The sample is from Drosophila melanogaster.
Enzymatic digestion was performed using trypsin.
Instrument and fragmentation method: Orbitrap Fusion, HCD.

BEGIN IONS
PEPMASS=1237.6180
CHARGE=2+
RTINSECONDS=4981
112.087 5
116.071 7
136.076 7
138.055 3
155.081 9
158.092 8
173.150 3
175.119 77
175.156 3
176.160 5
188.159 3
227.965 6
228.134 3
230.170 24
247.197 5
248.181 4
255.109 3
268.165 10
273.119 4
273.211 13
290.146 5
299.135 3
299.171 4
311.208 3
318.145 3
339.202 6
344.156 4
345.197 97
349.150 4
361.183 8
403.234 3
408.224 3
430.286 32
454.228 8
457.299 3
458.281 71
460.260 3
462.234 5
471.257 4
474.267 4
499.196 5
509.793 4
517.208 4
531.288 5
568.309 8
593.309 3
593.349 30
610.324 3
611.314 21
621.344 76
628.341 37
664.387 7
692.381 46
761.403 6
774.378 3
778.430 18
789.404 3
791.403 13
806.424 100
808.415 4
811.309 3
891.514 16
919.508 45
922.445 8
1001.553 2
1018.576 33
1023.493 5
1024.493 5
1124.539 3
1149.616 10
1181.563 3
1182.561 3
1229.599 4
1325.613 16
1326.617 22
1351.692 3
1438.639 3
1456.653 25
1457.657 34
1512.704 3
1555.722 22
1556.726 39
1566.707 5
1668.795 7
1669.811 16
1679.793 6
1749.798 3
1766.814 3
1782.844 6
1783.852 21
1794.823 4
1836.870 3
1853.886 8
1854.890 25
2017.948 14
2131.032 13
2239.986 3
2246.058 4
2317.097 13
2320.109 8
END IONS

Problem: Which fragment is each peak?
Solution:
* 175.119 = y1 +R
* 290.146 = y2 +D
* 361.183 = y3 +A
* 474.267 = y4 +I
* 531.288 = y5 +G
* 628.341 = y6 +P
* 791.403 = y7 +Y
* 922.445 = y8 +M
* 1023.493 = y9 +T
* 1124.539 = y10 +T
* 1181.563 = y11 +G
* 1325.613 = y13 +SG
* 1456.653 = y14 +M
* 1555.722 = y15 +V
* 1668.795 = y16 +I
* 1782.844 = y17 +N
* 1853.886 = y18 +A
* 345.197 = b1 +[TMT6plex]-D
* 458.281 = b2 +L
* 621.344 = b3 +Y
* 692.381 = b4 +A
* 806.424 = b5 +N
* 919.508 = b6 +I
* 1018.576 = b7 +V
* 1149.616 = b8 +M
* 158.092 = y1-NH3
* 273.119 = y2-NH3
* 344.156 = y3-NH3
* 610.324 = y6-H2O
* 611.314 = y6-NH3
* 774.378 = y7-NH3
* 1438.639 = y14-H2O
* 1836.870 = y18-NH3
* 789.404 = b5-NH3
* 1001.553 = b7-NH3
* 430.286 = a2
* 593.349 = a3
* 664.387 = a4
* 778.430 = a5
* 891.514 = a6
* 155.081 = PG internal
* 228.134 = NI internal
* 268.165 = PGI internal
* 299.171 = ANI internal
* 318.145 = VMS internal
* 339.202 = PGIA internal
* 349.150 = YAN internal
* 454.228 = PGIAD internal
* 462.234 = LYAN internal
* 112.087 = immonium R-NH3
* 136.076 = immonium Y
* 230.170 = tag ion
* 1024.493 = y9 13C
* 1182.561 = y11 13C
* 1326.617 = y13 13C
* 1457.657 = y14 13C
* 1556.726 = y15 13C

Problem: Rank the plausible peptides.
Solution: [TMT6plex]-DLYANIVMSGGTTMYPGIADR
Conf.: very high, 99%

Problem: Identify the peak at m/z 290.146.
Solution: The peak at m/z 290.146 comes from y2, that is, the last 2 residues (DR), charge 1+.

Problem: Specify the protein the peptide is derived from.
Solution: Actin-87E (Act87E, P10981), residues 293 to 313; the same sequence is also encoded elsewhere (other genes: 3).